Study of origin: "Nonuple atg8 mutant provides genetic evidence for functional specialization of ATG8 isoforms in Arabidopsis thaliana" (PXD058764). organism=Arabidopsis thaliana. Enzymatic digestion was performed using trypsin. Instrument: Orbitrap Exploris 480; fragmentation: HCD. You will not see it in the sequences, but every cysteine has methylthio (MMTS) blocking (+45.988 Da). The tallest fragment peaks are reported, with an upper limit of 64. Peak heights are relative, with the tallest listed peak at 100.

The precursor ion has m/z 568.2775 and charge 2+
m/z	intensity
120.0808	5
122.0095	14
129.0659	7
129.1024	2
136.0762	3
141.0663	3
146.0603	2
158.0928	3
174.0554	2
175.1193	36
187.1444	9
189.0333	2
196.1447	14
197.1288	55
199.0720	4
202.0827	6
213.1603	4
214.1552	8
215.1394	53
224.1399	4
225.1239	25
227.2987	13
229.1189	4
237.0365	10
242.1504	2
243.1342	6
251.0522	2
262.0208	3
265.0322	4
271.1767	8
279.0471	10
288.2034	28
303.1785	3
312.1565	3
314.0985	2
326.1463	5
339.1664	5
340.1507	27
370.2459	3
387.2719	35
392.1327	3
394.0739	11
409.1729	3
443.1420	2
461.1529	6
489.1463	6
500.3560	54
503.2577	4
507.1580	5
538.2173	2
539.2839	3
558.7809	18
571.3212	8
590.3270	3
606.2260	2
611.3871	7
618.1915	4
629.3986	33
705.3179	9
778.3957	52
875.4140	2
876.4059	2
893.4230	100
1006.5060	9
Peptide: Q[+0.9840]LDCELVIR
Reliability: 50%
Next best: Q[+0.9840]LDCEIVIR (prob. 50%)
Precursor neutral mass: 1134.540 Da
Peaks accounted for under the best match: 175.1193 -> y_1 +R, 288.2034 -> y_2 +I, 387.2719 -> y_3 +V, 500.3560 -> y_4 +L, 629.3986 -> y_5 +E, 778.3957 -> y_6 +C, 893.4230 -> y_7 +D, 1006.5060 -> y_8 +L, 243.1342 -> b_2 +Q[+0.9840]L, 507.1580 -> b_4 +DC, 158.0928 -> y_1-NH3, 271.1767 -> y_2-NH3, 370.2459 -> y_3-NH3, 611.3871 -> y_5-H2O, 875.4140 -> y_7-H2O, 225.1239 -> b_2-H2O, 340.1507 -> b_3-H2O, 489.1463 -> b_4-H2O, 618.1915 -> b_5-H2O, 215.1394 -> a_2, 213.1603 -> int. LV, 229.1189 -> int. LD, 237.0365 -> int. DC-CO, 251.0522 -> int. CE-CO, 265.0322 -> int. DC, 279.0471 -> int. CE, 392.1327 -> int. CEL, 394.0739 -> int. DCE